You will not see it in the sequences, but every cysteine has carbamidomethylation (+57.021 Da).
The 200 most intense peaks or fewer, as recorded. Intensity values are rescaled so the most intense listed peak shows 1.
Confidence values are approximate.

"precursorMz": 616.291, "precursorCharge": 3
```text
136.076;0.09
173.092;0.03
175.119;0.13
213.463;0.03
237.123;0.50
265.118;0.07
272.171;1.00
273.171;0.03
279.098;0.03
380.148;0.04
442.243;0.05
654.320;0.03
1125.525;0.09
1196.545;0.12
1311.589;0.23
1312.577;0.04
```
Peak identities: 175.12 = y1 +R; 272.17 = y2 +P; 265.12 = b2 +TY; 380.15 = b3 +D; 237.12 = a2; 279.10 = internal YD; 442.24 = internal DGRL; 654.32 = internal PDGRLD; 136.08 = imm Y
Leading candidate: TYDAGDDLAPDGRLDPR
Conf.: 90%
Theoretical neutral mass: 1845.8493 Da | Bonds covered: 4 of 16

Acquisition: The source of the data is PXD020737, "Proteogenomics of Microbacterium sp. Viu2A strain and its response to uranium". Sample from Microbacterium sp. Sample details: strain: Viu2A. Enzyme: trypsin. Acquisition instrument: Q Exactive HF.